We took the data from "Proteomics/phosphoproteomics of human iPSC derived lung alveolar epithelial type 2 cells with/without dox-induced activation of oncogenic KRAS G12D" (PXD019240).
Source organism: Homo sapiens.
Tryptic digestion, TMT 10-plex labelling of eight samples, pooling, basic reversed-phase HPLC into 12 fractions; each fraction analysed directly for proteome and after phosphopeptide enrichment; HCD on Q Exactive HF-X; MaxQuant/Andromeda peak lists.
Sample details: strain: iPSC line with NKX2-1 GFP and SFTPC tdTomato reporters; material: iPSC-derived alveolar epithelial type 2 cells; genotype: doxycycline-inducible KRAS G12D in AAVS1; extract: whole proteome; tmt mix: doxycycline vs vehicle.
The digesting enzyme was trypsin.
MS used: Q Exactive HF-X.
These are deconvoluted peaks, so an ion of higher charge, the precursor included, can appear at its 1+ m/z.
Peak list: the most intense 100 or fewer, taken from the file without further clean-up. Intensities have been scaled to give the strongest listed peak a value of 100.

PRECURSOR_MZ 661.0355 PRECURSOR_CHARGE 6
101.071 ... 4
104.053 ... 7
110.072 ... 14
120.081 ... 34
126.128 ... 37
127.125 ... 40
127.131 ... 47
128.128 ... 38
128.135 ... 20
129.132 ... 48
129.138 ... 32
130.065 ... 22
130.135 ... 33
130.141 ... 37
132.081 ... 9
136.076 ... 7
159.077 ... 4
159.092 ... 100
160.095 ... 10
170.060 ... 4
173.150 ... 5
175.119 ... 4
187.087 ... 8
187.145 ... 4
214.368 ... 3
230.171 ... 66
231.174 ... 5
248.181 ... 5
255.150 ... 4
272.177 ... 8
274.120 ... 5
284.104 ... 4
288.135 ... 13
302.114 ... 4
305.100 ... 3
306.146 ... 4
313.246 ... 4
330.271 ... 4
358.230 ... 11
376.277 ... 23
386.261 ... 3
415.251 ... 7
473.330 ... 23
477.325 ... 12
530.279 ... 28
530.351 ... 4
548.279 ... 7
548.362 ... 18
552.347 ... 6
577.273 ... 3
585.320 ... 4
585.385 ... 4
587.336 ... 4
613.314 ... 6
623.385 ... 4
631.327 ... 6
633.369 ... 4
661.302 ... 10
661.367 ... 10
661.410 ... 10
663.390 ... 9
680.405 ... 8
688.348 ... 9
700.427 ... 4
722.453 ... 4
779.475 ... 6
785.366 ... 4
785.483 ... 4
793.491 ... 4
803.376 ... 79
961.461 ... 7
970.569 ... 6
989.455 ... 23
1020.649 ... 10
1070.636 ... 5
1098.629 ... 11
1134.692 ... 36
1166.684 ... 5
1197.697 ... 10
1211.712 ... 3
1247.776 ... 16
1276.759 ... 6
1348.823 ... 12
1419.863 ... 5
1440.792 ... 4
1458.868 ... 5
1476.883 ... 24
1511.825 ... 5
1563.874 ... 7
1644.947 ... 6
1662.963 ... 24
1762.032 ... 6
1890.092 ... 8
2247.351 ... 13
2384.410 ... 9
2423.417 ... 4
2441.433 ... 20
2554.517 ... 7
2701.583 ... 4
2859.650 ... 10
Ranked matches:
1) [TMT6plex]-QGDTGDWIGTFLGHK[TMT6plex]GAVWGATLNK[TMT6plex]DATK[TMT6plex] (almost certain)
Mods: a TMT 6/10/11-plex tag on the N-terminus, a TMT 6/10/11-plex tag on K15, a TMT 6/10/11-plex tag on K25 and a TMT 6/10/11-plex tag on K29
Theoretical neutral mass: 3960.1669 Da
Precursor error: +0.6 ppm
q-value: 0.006
Protein match: Serine-threonine kinase receptor-associated protein (STRAP, Q9Y3F4)
Position in protein: 45-73
Taxon: Homo sapiens
Neutral mass: 3960.169 Da
Order not fixed by the main ion series: G9-T10, G16-A17
Peak identities: 159.092 is imm. W, 803.376 is b6, 230.171 is tag ion, 129.132 is tag reporter, 127.131 is tag reporter, 127.125 is tag reporter, 128.128 is tag reporter, 126.128 is tag reporter, 130.141 is tag reporter, 1134.692 is y6, 120.081 is imm. F, 130.135 is tag reporter, 129.138 is tag reporter, 530.279 is b3, 1476.883 is y10, 1662.963 is y11, 989.455 is b7, 376.277 is y1, 128.135 is tag reporter, 2441.433 is y17, 548.362 is y3, 1247.776 is y7, 110.072 is imm. H, 288.135 is internal GTF-H2O, 2247.351 is y15, 477.325 is y2, 1348.823 is y8, 358.230 is b1, 160.095 is imm. W M+1, 2859.650 is y21, 1020.649 is y5, 663.390 is y4, 688.348 is b5, 2384.410 is y16, 1890.092 is y14, 415.251 is b2, 961.461 is a7, 2554.517 is y18, 1762.032 is y12, 631.327 is b4, 1644.947 is y11-H2O, 552.347 is internal GHK[TMT6plex], 613.314 is b4-H2O, 274.120 is internal DW-CO, 231.174 is tag ion M+1, 1458.868 is y10-H2O, 1419.863 is y9, 785.366 is b6-H2O, 306.146 is internal GTF, 587.336 is internal NK[TMT6plex]D, 302.114 is internal DW, 159.077 is internal TG, 101.071 is imm. Q, 2423.417 is y17-H2O, 2701.583 is y19, 530.351 is y3-H2O, 623.385 is internal HK[TMT6plex]GA